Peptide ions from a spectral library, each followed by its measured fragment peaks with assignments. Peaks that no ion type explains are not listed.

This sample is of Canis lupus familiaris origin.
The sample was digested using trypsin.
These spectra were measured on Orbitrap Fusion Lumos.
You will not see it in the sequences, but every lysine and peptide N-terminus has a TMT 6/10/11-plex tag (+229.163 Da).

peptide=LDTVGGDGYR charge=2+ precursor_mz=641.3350
1) 136.075|18 <imm. Y>
2) 158.092|11 <y(1)-17>
3) 175.119|38 <y(1)>
4) 230.076|5 <int. GGD>
5) 230.170|67 <intact tag>
6) 315.259|12 <a(1)>
7) 321.156|7 <y(2)-17>
8) 343.254|17 <b(1)>
9) 378.175|4 <y(3)-17>
10) 395.203|100 <y(3)>
11) 458.281|34 <b(2)>
12) 493.204|4 <y(4)-17>
13) 531.335|3 <a(3)>
14) 541.318|4 <b(3)-18>
15) 559.330|22 <b(3)>
16) 607.247|5 <y(6)-17>
17) 624.275|13 <y(6)>
18) 630.401|5 <a(4)>
19) 632.331|8 <prec-18^2+>
20) 658.398|13 <b(4)>
21) 715.418|9 <b(5)>
22) 723.342|8 <y(7)>
23) 772.440|9 <b(6)>
24) 824.391|38 <y(8)>
25) 887.468|42 <b(7)>
26) 939.418|18 <y(9)>
27) 944.490|18 <b(8)>
Est. probability: 99%

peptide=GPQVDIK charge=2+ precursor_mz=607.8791
1) 226.118|13 <int. PQ>
2) 230.170|82 <intact tag>
3) 259.197|8 <a(1)>
4) 287.192|32 <b(1)>
5) 376.276|42 <y(1)>
6) 440.216|6 <int. PQVD>
7) 464.785|6 <y(6)^2+>
8) 484.308|7 <a(3)>
9) 489.361|84 <y(2)>
10) 512.304|27 <b(3)>
11) 583.378|13 <a(4)>
12) 599.368|7 <prec-17^2+>
13) 604.388|30 <y(3)>
14) 611.373|9 <b(4)>
15) 703.459|16 <y(4)>
16) 726.401|100 <b(5)>
17) 811.485|5 <a(6)>
18) 839.486|13 <b(6)>
19) 928.570|22 <y(6)>
Est. probability: 95%

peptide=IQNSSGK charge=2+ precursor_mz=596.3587
1) 230.170|100 <intact tag>
2) 315.259|30 <a(1)>
3) 343.255|32 <b(1)>
4) 376.276|18 <y(1)>
5) 433.297|14 <y(2)>
6) 443.314|5 <a(2)>
7) 471.313|21 <b(2)>
8) 520.331|18 <y(3)>
9) 585.359|6 <b(3)>
10) 607.363|16 <y(4)>
11) 721.406|27 <y(5)>
12) 759.425|7 <b(5)>
13) 832.440|16 <y(6)-17>
14) 849.464|38 <y(6)>
Est. probability: 98%

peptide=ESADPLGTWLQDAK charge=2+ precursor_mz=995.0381
1) 230.170|33 <intact tag>
2) 331.218|5 <a(1)>
3) 359.212|11 <b(1)>
4) 376.275|10 <y(1)>
5) 418.251|4 <a(2)>
6) 446.246|12 <b(2)>
7) 447.313|41 <y(2)>
8) 517.281|9 <b(3)>
9) 562.339|9 <y(3)>
10) 632.309|100 <b(4)>
11) 690.399|9 <y(4)>
12) 729.363|8 <b(5)>
13) 803.483|11 <y(5)>
14) 814.455|5 <a(6)>
15) 842.445|5 <b(6)>
16) 899.465|12 <b(7)>
17) 989.563|7 <y(6)>
18) 1000.519|7 <b(8)>
19) 1147.634|13 <y(8)>
20) 1299.669|6 <b(10)>
21) 1340.741|5 <y(10)-17>
22) 1357.768|39 <y(10)>
23) 1542.762|8 <b(12)>
Est. probability: 99%

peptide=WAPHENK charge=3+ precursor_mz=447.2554
1) 110.071|15 <imm. H>
2) 207.124|3 <int. PH-28>
3) 230.170|41 <intact tag>
4) 235.118|5 <int. PH>
5) 376.276|23 <y(1)>
6) 378.713|6 <y(4)^2+>
7) 416.251|21 <b(1)>
8) 459.293|10 <a(2)>
9) 487.287|100 <b(2)>
10) 490.320|27 <y(2)>
11) 584.337|6 <b(3)>
12) 601.353|4 <y(3)-18>
13) 619.362|23 <y(3)>
14) 756.419|5 <y(4)>
Est. probability: 99%

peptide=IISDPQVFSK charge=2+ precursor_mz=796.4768
1) 226.118|12 <int. PQ>
2) 230.170|87 <intact tag>
3) 315.259|31 <a(1)>
4) 325.187|9 <int. PQV>
5) 343.254|50 <b(1)>
6) 376.276|30 <y(1)>
7) 456.337|22 <b(2)>
8) 463.309|23 <y(2)>
9) 543.370|12 <b(3)>
10) 610.377|30 <y(3)>
11) 640.388|7 <b(4)-18>
12) 658.398|69 <b(4)>
13) 709.446|12 <y(4)>
14) 883.514|12 <b(6)>
15) 934.557|100 <y(6)>
16) 982.577|10 <b(7)>
17) 1136.622|11 <y(8)>
18) 1249.699|11 <y(9)>
Est. probability: 99%